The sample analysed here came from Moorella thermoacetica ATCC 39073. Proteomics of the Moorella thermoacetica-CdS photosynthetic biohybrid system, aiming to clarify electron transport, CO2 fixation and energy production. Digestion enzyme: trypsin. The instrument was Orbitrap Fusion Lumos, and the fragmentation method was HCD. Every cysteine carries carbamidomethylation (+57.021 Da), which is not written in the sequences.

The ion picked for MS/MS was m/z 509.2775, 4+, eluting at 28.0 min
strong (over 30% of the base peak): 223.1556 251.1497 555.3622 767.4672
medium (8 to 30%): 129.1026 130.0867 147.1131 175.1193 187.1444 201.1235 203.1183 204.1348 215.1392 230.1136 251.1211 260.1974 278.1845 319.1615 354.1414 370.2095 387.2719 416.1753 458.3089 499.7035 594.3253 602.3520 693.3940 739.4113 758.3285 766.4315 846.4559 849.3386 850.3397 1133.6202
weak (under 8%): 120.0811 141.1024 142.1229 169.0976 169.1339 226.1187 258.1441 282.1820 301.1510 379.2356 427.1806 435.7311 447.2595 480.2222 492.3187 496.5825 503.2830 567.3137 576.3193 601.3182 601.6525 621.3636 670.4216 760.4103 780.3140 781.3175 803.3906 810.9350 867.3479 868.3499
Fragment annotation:
mz,ion
147.1131,y1 +K
204.1348,y2 +G
319.1615,y3 +D
447.2595,y4 +K
594.3253,y5 +F
693.3940,y6 +V
1133.6202,y10
567.3137,y10^2+
760.4103,y14^2+
810.9350,y15^2+ +T
846.4559,y16^2+ +A
215.1392,b2 +IT
129.1026,y1-H2O
130.0867,y1-NH3
301.1510,y3-H2O
576.3193,y5-H2O
187.1444,a2
120.0811,immonium F
Sequence: ITQATSGNKPTEIVFKDGK
Match probability: 99%
Modified residues: none | Elemental formula: C89H148N24O30 | Cleavages seen: 11 of 18 | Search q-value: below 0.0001 | Protein match: Copper amine oxidase-like protein (Moth_2343, Q2RG10) | Species: Moorella thermoacetica | Measured neutral mass: 2033.081 Da | Order not fixed by the main ion series: I1-T2, S6-K9, P10-I13
Probably mixed in: SEHPVDDSTPALVR, charge 3, m/z 508.25; its peaks: y1 175.1193, b3 354.1414, y3 387.2719, y4 458.3089, y5 555.3622, b7 780.3140, b8 867.3479